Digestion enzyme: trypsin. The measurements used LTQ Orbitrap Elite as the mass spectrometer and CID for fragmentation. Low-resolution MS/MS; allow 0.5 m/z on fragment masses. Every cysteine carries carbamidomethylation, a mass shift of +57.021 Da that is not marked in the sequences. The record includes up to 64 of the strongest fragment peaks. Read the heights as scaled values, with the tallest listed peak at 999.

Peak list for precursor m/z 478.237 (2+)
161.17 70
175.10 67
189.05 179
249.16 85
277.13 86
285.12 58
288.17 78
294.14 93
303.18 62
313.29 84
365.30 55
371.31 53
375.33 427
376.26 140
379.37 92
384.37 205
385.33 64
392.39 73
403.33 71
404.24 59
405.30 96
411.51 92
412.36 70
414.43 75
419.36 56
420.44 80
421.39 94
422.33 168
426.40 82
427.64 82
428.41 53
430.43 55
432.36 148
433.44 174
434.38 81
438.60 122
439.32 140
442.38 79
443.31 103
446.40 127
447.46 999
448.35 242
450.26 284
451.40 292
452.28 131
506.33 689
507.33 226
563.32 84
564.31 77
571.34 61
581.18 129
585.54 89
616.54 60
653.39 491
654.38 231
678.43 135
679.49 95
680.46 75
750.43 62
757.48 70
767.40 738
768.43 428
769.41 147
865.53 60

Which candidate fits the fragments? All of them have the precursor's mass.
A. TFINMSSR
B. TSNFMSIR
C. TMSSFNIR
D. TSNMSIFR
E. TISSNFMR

Answer: B
The number of matched b and y ions is 3 for A, 12 for B, 3 for C, 8 for D and 4 for E.

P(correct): 0.99
Peak assignments: 175.10 -> y1 | 288.17 -> y2 | 375.33 -> y3 | 506.33 -> y4 | 653.39 -> y5 | 767.40 -> y6 | 384.37 -> y6^2 | 189.05 -> b2 | 303.18 -> b3 | 450.26 -> b4 | 581.18 -> b5 | 750.43 -> y6-NH3 | 285.12 -> b3-H2O | 563.32 -> b5-H2O | 161.17 -> a2 | 376.26 -> y3 iso1 | 507.33 -> y4 iso1 | 654.38 -> y5 iso1 | 768.43 -> y6 iso1